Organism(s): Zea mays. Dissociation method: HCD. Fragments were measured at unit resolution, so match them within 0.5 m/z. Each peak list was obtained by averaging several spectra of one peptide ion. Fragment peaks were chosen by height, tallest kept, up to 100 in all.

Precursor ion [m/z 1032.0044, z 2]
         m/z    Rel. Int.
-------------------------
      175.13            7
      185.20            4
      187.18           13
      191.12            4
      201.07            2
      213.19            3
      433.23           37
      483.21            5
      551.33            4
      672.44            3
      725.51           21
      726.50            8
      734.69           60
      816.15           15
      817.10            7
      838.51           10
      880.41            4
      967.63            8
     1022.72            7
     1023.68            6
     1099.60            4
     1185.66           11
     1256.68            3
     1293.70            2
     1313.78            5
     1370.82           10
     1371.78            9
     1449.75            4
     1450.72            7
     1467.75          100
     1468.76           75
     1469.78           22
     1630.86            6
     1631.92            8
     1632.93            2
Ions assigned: 1467.75 -> y14 | 1468.76 -> y14 isotope | 734.69 -> y14^2 | 433.23 -> b4 | 725.51 -> y6 | 816.15 -> y15^2 | 187.18 -> a2 | 1185.66 -> y10 | 1370.82 -> y13 | 838.51 -> y7 | 1371.78 -> y13 isotope | 1631.92 -> y15 isotope | 967.63 -> y8 | 726.50 -> y6 isotope | 1450.72 -> y14-NH3 | 175.13 -> y1 | 1630.86 -> y15 | 1313.78 -> y12 | 1449.75 -> y14-H2O | 1256.68 -> y11
ID: DVFAYPGGASMEIHQALTR [confident]
Elemental formula: C91H139N25O28S | Theoretical neutral mass: 2061.9942 Da | Intensity explained: 84%